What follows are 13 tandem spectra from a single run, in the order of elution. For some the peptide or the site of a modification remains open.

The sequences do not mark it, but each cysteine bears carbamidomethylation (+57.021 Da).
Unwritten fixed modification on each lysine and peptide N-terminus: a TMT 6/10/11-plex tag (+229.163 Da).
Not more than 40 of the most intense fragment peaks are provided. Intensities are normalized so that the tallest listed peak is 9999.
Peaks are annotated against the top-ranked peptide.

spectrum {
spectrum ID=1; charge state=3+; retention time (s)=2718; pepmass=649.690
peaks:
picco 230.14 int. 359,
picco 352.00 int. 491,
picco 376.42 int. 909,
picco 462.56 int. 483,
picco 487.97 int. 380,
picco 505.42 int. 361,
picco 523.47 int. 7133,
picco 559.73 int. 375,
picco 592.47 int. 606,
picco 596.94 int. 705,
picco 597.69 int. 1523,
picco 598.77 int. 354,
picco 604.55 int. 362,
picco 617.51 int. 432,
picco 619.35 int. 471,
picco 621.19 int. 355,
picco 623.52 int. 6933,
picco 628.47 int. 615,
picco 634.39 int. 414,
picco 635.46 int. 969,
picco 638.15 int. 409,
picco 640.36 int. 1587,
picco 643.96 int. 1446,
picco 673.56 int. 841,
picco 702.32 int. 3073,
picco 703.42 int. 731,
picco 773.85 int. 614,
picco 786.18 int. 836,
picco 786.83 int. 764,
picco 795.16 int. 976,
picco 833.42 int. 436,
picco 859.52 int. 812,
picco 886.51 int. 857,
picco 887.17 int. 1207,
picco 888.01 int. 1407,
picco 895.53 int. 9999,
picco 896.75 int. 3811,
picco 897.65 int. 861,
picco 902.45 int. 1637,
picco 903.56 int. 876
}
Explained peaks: -
Interpretation: not identified

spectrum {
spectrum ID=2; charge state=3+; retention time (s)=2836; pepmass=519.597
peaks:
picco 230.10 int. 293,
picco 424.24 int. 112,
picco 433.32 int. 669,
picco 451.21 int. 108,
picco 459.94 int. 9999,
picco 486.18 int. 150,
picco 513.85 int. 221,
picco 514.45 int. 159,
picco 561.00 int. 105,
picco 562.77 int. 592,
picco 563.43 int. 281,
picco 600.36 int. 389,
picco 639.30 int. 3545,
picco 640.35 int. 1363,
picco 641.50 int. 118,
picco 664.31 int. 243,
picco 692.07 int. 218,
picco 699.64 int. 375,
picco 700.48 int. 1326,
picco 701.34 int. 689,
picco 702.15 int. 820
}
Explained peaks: -
Interpretation: no reliable match

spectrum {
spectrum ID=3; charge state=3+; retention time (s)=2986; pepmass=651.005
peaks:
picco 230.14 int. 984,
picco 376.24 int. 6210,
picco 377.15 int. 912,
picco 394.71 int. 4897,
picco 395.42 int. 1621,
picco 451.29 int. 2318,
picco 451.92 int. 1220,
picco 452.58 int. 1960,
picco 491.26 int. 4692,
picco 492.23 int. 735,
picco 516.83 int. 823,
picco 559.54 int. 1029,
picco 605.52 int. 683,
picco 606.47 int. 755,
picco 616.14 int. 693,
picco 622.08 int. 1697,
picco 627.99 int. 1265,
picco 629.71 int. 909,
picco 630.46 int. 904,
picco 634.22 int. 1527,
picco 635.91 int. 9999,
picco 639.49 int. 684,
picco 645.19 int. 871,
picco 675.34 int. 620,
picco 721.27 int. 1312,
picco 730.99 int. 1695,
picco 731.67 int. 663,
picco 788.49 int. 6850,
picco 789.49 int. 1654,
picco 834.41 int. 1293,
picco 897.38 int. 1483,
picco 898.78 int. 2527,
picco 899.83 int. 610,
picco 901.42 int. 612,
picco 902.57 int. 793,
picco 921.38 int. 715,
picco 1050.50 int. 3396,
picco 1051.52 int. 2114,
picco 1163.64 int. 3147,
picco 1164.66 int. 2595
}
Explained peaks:
- y1, 376.24
- y2, 491.26
- y4++, 394.71
- y5, 901.42
- y5++, 451.29
- y7++, 559.54
- y8++, 616.14
- b4, 606.47
- b5, 721.27
- b6, 834.41
- b7, 921.38
- b8, 1050.50
- b9, 1163.64
- b11++, 730.99
- y3-NH3, 634.22
- b8-H2O++, 516.83
- b12++ or y4, 788.49
- precursor-H2O+++, 645.19
- y1 isotope, 377.15
- y2 isotope, 492.23
- b8 isotope, 1051.52
- b9 isotope, 1164.66
Interpretation: GTFAN(deam)LSELHCDK
Reliability: near certain, 98%
Chemical formula: C79[13C]8H137N19[15N]2O27S
Monoisotopic mass: 1949.9923 Da
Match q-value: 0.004

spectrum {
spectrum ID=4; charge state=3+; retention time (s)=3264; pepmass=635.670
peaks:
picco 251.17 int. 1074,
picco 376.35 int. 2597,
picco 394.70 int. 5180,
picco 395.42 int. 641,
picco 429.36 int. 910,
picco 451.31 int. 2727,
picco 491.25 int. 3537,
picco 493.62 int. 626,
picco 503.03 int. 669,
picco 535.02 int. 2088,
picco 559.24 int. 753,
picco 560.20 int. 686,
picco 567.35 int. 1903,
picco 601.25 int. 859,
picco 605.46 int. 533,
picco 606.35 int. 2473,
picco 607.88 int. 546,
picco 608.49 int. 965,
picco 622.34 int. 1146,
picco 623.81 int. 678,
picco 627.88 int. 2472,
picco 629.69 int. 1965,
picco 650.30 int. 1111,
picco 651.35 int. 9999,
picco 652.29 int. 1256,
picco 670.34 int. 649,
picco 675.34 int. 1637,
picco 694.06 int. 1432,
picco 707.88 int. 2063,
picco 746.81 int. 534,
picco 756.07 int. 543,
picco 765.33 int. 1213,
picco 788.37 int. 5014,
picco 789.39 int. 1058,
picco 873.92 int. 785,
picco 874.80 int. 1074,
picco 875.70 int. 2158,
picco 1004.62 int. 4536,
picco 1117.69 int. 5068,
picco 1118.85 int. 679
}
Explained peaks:
- y1, 376.35
- y2, 491.25
- y3, 651.35
- y4, 788.37
- y5++, 451.31
- y9++, 650.30
- b4, 606.35
- b7, 875.70
- b8, 1004.62
- b8++, 503.03
- b9, 1117.69
- b9++, 559.24
- b10++, 627.88
- b11++, 707.88
- b12++, 765.33
- b5-H2O, 675.34
- b7-H2O++, 429.36
- b6-H2O++ or y4++, 394.70
- precursor-H2O+++, 629.69
- y3 isotope, 652.29
- y4 isotope, 789.39
- b9 isotope, 1118.85
Interpretation: GTFASLS(-h2o)ELHCDK
Reliability: toss-up, 50%
Not ruled out: GTFAS(-h2o)LSELHCDK - long shot, 20%; GTFASLSE(-h2o)LHCDK - long shot, 15%
The peaks do not settle the modification site.

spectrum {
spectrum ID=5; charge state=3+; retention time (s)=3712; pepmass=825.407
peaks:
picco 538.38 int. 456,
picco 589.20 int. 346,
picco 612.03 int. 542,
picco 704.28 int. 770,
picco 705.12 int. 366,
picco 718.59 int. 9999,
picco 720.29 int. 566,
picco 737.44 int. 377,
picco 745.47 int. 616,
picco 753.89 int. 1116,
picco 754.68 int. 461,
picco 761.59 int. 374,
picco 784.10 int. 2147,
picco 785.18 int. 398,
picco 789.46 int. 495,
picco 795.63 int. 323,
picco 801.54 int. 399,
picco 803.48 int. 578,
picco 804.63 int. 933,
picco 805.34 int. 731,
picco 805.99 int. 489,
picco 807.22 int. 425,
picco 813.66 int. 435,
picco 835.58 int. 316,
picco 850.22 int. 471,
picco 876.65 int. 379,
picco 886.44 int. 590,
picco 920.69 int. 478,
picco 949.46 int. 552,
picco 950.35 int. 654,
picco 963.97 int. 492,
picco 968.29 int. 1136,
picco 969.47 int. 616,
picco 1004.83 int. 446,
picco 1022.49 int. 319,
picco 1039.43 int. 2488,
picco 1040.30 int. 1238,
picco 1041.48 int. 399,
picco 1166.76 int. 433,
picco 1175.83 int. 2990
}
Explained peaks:
- y5, 589.20
- y6, 704.28
- y7, 805.34
- y8, 968.29
- y9, 1039.43
- y18++, 949.46
- b5, 789.46
- b12++, 718.59
- b13++, 753.89
- y8-H2O, 950.35
- y6 isotope, 705.12
- y8 isotope, 969.47
- y9 isotope, 1040.30
Interpretation: PSYVLSGAAM(ox)NVAYTDGDLER
Reliability: very likely, 90%
Chemical formula: C104[13C]4H169N26[15N]O37S
Monoisotopic mass: 2473.1998 Da
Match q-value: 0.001

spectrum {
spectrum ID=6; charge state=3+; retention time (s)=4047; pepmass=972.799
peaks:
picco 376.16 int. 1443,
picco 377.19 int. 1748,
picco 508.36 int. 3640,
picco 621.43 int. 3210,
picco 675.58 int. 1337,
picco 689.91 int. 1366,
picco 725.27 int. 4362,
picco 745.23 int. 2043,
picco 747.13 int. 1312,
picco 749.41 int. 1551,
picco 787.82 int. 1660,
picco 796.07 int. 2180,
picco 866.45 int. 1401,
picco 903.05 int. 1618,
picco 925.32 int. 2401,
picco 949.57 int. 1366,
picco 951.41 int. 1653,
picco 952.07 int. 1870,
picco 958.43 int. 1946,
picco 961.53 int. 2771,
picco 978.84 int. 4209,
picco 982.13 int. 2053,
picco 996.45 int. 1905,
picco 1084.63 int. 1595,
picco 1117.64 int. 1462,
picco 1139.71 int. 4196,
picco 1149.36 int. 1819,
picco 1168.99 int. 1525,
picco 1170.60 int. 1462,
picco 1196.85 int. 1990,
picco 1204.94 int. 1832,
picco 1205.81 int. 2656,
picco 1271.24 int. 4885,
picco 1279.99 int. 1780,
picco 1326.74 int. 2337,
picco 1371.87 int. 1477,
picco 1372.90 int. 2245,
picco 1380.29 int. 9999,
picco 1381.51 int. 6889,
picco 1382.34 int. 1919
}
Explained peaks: -
Interpretation: unidentified

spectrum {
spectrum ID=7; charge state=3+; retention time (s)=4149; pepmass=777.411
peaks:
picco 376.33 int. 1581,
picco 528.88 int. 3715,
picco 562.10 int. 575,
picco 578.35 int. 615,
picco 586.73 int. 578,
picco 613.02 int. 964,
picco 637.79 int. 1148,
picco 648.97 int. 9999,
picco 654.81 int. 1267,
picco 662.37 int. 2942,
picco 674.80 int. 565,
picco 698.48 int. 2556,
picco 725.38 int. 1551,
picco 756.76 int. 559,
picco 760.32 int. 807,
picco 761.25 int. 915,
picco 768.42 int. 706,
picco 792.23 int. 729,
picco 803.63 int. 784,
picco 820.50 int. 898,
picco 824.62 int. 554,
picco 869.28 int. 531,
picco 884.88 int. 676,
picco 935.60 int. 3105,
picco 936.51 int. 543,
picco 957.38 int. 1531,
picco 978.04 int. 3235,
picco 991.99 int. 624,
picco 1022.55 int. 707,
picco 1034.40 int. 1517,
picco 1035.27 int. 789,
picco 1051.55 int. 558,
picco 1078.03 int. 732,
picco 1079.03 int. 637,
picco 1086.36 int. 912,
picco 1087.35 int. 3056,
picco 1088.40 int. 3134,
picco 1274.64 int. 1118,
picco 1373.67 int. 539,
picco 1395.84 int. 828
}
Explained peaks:
- y1, 376.33
- y4, 725.38
- y6, 935.60
- y7, 1034.40
- y8++, 586.73
- y9++, 654.81
- b3, 578.35
- b9++, 648.97
- b10, 1395.84
- b10++, 698.48
- b12++, 803.63
- b13++, 884.88
- b15++, 978.04
- b5-H2O, 760.32
- y12++ or y5-H2O, 820.50
- y6 isotope, 936.51
- y7 isotope, 1035.27
Interpretation: GQYISPFHDVPIYADK + a sodium ion in place of a proton (+21.982 Da) (site open)
Reliability: very likely, 90%

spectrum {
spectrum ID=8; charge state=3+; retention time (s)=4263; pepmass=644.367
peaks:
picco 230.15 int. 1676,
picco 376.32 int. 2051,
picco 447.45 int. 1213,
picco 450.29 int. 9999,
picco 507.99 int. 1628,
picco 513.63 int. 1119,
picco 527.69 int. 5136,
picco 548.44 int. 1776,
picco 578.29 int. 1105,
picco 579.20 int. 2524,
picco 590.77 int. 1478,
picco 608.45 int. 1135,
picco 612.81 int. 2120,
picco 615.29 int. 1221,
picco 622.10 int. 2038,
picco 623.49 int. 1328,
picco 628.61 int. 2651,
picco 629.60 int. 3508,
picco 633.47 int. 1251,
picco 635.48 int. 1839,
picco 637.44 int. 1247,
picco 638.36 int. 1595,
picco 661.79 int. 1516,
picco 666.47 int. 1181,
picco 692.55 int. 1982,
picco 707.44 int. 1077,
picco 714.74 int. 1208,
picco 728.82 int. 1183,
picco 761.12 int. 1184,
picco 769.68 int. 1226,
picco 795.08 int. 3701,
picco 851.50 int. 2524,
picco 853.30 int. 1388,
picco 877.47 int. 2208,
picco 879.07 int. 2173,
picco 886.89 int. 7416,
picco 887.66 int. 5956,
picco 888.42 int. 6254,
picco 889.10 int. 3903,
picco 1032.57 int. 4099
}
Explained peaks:
- y1, 376.32
- y2, 447.45
- y3, 548.44
- y6, 877.47
- y7++, 507.99
- y12++, 795.08
- b7++, 527.69
- b8++, 578.29
- b10++, 692.55
- b6-H2O++, 450.29
- b12-H2O++, 769.68
Interpretation: LYNVVVDTEVTAK, carrying a sodium ion in place of a proton (+21.982 Da) at an undetermined site
Reliability: toss-up, 40%
Not ruled out: anything else - toss-up, 60%

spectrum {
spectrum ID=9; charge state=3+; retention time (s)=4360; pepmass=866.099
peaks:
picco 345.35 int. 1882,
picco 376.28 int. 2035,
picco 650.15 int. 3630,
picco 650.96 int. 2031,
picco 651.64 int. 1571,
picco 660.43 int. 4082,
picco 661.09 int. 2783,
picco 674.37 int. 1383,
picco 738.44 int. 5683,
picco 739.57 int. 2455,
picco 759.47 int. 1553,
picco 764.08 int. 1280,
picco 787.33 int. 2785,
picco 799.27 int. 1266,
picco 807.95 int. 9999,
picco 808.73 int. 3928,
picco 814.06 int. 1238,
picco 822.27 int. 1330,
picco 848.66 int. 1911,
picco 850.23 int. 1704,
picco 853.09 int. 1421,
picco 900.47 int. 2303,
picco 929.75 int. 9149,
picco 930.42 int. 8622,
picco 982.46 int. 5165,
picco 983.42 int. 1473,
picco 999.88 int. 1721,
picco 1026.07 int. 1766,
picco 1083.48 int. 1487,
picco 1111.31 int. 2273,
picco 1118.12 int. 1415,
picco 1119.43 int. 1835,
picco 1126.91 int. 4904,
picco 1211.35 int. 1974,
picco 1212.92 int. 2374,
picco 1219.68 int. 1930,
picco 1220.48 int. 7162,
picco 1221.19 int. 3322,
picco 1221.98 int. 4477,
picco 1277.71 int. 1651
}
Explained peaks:
- y1, 376.28
- y4, 738.44
- y7, 1119.43
- y8, 1220.48
- y9++, 660.43
- y11++, 799.27
- y12++, 848.66
- y16++, 1026.07
- y17++, 1083.48
- y18++, 1126.91
- b5, 674.37
- b6, 787.33
- b7, 900.47
- b10, 1277.71
- b15++, 929.75
- b18++, 1111.31
- b8-NH3, 982.46
- b8-NH3 isotope, 983.42
Interpretation: DSNGAILVYDVTDEDSFQK plus a sodium ion in place of a proton (+21.982 Da), site not determined
Reliability: very likely, 90%

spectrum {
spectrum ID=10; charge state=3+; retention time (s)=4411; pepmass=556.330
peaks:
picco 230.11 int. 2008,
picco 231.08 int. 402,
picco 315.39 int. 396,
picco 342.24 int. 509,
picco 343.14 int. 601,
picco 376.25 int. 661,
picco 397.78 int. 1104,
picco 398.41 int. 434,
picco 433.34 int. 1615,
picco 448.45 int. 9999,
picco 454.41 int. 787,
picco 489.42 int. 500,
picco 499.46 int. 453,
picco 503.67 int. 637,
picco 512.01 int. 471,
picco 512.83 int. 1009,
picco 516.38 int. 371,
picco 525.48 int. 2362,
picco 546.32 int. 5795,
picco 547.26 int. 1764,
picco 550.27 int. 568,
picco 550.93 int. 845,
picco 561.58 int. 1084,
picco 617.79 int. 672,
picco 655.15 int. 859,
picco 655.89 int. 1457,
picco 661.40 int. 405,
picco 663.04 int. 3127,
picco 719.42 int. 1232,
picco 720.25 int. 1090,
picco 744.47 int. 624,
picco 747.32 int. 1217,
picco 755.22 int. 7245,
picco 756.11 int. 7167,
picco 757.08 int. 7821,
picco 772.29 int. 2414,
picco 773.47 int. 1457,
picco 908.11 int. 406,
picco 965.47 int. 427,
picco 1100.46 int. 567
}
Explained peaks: -
Interpretation: not identified

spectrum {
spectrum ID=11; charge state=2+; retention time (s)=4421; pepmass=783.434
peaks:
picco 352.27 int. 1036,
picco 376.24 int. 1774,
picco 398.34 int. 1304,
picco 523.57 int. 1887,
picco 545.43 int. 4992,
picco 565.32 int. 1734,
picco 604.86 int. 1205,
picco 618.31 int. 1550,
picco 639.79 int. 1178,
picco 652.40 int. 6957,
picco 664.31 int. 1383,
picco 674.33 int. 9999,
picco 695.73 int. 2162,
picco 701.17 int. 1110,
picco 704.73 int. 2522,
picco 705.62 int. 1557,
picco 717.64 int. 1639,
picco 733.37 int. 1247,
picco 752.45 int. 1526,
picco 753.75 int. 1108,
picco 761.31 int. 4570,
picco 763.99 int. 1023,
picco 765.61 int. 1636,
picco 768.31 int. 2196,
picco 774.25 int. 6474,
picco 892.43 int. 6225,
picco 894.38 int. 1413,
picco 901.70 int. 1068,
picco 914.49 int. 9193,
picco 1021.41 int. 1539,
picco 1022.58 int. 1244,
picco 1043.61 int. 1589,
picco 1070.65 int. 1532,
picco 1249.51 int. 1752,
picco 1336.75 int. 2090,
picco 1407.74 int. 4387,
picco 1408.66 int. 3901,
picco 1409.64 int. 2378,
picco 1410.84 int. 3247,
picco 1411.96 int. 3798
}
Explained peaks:
- y1, 376.24
- y3, 652.40
- b3, 565.32
- b4, 664.31
- b6, 914.49
- b7, 1043.61
- precursor-H2O++, 774.25
Interpretation: STFVLDEFK plus a sodium ion in place of a proton (+21.982 Da), site not determined
Reliability: very likely, 90%

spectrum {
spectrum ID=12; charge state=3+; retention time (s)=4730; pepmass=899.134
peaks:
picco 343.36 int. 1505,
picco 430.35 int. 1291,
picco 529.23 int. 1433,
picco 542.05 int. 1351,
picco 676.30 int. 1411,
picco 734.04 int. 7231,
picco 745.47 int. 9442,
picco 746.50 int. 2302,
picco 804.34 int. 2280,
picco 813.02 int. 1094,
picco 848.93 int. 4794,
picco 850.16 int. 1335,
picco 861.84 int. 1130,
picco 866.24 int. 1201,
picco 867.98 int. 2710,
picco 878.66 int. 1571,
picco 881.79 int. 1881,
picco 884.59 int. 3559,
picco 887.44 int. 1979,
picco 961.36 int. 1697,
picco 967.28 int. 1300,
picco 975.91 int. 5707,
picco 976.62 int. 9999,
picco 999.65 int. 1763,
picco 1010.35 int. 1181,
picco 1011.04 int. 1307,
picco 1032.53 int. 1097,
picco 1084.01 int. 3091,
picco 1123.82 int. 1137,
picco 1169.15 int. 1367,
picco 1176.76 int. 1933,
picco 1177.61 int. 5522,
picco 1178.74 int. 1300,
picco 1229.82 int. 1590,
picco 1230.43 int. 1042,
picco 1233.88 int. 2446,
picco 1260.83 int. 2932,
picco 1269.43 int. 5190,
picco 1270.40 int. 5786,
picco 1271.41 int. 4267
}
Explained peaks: -
Interpretation: no confident match

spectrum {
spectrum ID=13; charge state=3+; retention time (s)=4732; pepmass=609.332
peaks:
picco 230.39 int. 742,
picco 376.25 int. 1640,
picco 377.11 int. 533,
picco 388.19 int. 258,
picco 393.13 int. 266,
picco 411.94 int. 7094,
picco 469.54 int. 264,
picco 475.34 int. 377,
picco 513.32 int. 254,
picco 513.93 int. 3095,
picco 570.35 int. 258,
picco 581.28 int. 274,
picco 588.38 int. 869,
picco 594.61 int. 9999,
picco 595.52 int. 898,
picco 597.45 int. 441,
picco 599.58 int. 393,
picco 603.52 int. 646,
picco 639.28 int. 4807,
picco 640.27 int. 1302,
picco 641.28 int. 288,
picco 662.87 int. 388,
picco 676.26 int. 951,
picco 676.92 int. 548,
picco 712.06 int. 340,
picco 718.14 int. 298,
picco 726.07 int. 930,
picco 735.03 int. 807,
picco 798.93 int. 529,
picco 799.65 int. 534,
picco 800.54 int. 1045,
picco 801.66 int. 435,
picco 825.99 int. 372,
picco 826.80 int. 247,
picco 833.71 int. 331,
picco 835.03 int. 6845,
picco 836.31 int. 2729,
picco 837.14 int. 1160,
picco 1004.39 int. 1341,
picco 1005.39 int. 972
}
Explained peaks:
- y1, 376.25
- y2, 475.34
- y3, 588.38
- y5, 800.54
- y6++, 469.54
- y8++, 594.61
- b1, 393.13
- b3, 639.28
- b6++, 513.93
- b9++, 676.26
- b10++, 726.07
- y1 isotope, 377.11
- b3 isotope, 640.27
- y5 isotope, 801.66
Interpretation: YMDSYDIVLVK, carrying a sodium ion in place of a proton (+21.982 Da) at an undetermined site
Reliability: very likely, 90%

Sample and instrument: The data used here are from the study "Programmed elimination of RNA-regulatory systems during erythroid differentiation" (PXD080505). Species listed for the study: Homo sapiens and Mus musculus. The sample: material: sorted blood reticulocytes; method: TMT multiplexed, SPS-MS3 with FAIMS; fraction: BPRP fraction 09. Cleavage enzyme: trypsin. The experiment used CID for fragmentation. Fragment m/z values are accurate only to about 0.5.